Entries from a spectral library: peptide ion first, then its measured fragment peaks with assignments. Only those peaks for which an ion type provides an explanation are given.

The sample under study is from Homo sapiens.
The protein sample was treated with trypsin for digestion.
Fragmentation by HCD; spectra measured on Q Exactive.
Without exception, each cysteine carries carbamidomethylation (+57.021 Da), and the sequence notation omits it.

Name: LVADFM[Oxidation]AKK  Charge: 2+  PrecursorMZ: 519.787
mz: 120.081, int: 34.1, ion: imm. F
mz: 129.102, int: 100.0, ion: y1-H2O
mz: 147.113, int: 18.8, ion: y1
mz: 185.165, int: 91.5, ion: a2
mz: 213.160, int: 30.7, ion: b2
mz: 640.347, int: 13.9, ion: y5
mz: 691.377, int: 39.5, ion: y6-CH4SO
mz: 762.413, int: 50.9, ion: y7-CH4SO
mz: 826.411, int: 83.9, ion: y7
mz: 925.476, int: 14.2, ion: y8
P(correct): 0.99

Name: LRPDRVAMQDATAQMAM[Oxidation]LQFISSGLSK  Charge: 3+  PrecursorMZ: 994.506
mz: 120.081, int: 8.4, ion: imm. F
mz: 129.102, int: 13.8, ion: y1-H2O
mz: 130.086, int: 6.3, ion: y1-NH3
mz: 147.113, int: 12.8, ion: y1
mz: 216.134, int: 5.5, ion: y2-H2O
mz: 234.145, int: 25.4, ion: y2
mz: 253.166, int: 10.9, ion: b2-NH3
mz: 270.192, int: 6.2, ion: b2
mz: 404.250, int: 9.8, ion: y4
mz: 482.272, int: 15.5, ion: b4
mz: 491.282, int: 10.8, ion: y5
mz: 578.314, int: 22.6, ion: y6
mz: 591.805, int: 47.8, ion: b10 2+
mz: 691.400, int: 6.8, ion: y7
mz: 713.367, int: 7.7, ion: b13 2+
mz: 777.395, int: 16.0, ion: b14 2+
mz: 838.465, int: 9.3, ion: y8
mz: 842.915, int: 13.1, ion: b15 2+
mz: 878.434, int: 15.0, ion: b16 2+
mz: 951.951, int: 8.8, ion: b17 2+
mz: 973.171, int: 100.0, ion: p-CH4SO 3+
mz: 988.501, int: 8.9, ion: p-H2O 3+
mz: 1008.492, int: 6.1, ion: b18 2+
mz: 1072.522, int: 11.8, ion: b19 2+
mz: 1146.057, int: 8.6, ion: b20 2+
mz: 1202.598, int: 7.7, ion: b21 2+
mz: 1318.146, int: 7.3, ion: b24 2+
mz: 1374.687, int: 7.3, ion: b25 2+
P(correct): 0.99

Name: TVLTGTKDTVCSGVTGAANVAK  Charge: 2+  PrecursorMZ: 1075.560
mz: 129.102, int: 43.9, ion: y1-H2O
mz: 173.128, int: 39.8, ion: a2
mz: 201.123, int: 69.1, ion: b2
mz: 218.150, int: 38.9, ion: y2
mz: 431.261, int: 36.7, ion: y4
mz: 502.297, int: 37.9, ion: y5
mz: 630.356, int: 40.3, ion: y7
mz: 731.397, int: 46.2, ion: y8
mz: 816.444, int: 48.8, ion: b8
mz: 918.954, int: 99.4, ion: y19 2+
mz: 966.988, int: 43.1, ion: b20 2+
mz: 974.526, int: 45.3, ion: y11
mz: 1016.567, int: 31.8, ion: b10
mz: 1066.553, int: 84.3, ion: p-H2O 2+
mz: 1134.556, int: 100.0, ion: y12
mz: 1233.625, int: 34.4, ion: y13
mz: 1334.674, int: 44.9, ion: y14
mz: 1419.711, int: 36.6, ion: b14
mz: 1449.698, int: 91.5, ion: y15
mz: 1577.792, int: 43.7, ion: b16
P(correct): 0.99